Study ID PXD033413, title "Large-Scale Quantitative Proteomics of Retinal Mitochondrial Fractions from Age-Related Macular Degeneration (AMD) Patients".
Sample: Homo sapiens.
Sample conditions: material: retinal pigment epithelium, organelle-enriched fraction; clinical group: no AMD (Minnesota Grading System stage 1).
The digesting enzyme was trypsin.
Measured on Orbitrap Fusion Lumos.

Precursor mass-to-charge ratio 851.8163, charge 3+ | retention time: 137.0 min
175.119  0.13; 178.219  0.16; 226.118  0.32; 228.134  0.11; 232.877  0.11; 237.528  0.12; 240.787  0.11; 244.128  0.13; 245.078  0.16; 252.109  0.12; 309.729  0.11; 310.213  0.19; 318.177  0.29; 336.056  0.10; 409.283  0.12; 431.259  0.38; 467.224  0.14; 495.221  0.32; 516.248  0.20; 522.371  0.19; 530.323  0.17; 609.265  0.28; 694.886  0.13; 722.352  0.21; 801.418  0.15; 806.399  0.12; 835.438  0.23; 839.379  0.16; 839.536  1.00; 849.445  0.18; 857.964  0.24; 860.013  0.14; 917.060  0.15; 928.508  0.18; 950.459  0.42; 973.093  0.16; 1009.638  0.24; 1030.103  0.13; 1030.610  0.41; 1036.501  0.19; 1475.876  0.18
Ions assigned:
* 318.177 = y3
* 431.259 = y4
* 530.323 = y5
* 839.536 = y8
* 1009.638 = y10
* 1475.876 = y14
* 860.013 = y16^2
* 973.093 = y18^2
* 1030.103 = y19^2
* 245.078 = b2
* 495.221 = b4
* 609.265 = b5
* 722.352 = b6
* 835.438 = b7
* 950.459 = b8
* 801.418 = b14^2
* 857.964 = b15^2
* 244.128 = y2-17
* 467.224 = b8-17^2
* 849.445 = b15-17^2
* 226.118 = int PQ
* 228.134 = int NL
* 252.109 = int HN
* 310.213 = int IPV
* 409.283 = int PVLV
Matches: {"N[+0.9840]ELHNLLDKPQLQGIPVLVLGNK": "95%"}
Bonds covered: 13 of 22
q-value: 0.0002
Measured neutral mass: 2552.427 Da
Order not shown by the fragments: N1-E2, L3-H4, P10-Q13, P16-L18, G21-K23